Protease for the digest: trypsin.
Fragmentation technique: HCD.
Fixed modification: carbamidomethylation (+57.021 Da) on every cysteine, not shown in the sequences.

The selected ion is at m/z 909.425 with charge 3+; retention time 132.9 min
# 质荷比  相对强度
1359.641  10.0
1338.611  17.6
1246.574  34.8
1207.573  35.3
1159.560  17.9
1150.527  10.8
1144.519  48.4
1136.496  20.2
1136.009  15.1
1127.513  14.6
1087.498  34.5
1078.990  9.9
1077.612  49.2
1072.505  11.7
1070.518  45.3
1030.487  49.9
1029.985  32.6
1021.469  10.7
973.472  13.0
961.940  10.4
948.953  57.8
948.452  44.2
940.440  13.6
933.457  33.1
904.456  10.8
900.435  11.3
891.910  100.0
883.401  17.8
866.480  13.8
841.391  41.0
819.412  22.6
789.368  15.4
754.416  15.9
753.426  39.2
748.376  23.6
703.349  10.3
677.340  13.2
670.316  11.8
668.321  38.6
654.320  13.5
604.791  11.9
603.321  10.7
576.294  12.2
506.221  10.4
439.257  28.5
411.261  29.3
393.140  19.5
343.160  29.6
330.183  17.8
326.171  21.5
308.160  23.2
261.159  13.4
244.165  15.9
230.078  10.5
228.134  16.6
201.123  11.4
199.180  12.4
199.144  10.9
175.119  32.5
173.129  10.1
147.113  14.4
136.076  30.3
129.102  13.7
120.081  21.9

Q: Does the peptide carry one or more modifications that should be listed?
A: Yes - cyclisation to pyroglutamate on the N-terminus.

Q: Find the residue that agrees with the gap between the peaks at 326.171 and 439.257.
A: Observed 113.086, residue mass 113.084, matched to leucine or isoleucine (L/I).

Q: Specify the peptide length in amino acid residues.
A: It contains 24 residues.

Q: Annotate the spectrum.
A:
| m/z | ion |
|---|---|
| 891.910 | y16^2 |
| 948.953 | y17^2 iso1 |
| 1030.487 | y18^2 iso1 |
| 1144.519 | y20^2 |
| 1070.518 | y10 |
| 948.452 | y17^2 |
| 841.391 | y15^2 |
| 668.321 | b6 |
| 1207.573 | y11 |
| 1087.498 | y19^2 |
| 933.457 | y9 |
| 1029.985 | y18^2 |
| 175.119 | y1 |
| 136.076 | Y immonium |
| 343.160 | int IND |
| 411.261 | a4 |
| 439.257 | b4 |
| 748.376 | y7 |
| 308.160 | b3-H2O |
| 819.412 | y8 |
| 326.171 | b3 |
| 393.140 | int NDY |
| 883.401 | y16-NH3^2 |
| 1338.611 | y12 |
| 228.134 | int IN |
| 1136.009 | y20-NH3^2 |
| 677.340 | y6 |
| 576.294 | y5 |
| 1021.469 | y18-NH3^2 |
| 230.078 | int ND |
| 506.221 | int INDY |
| 1078.990 | y19-NH3^2 |

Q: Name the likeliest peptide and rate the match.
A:
  [Gln->pyro-Glu]-QTIINDYITSQQMHHNAATAMAQR 99%

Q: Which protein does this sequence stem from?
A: Nuclear receptor corepressor 2 (NCOR2, Q9Y618), residues 1683 to 1706.

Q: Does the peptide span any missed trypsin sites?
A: None were missed.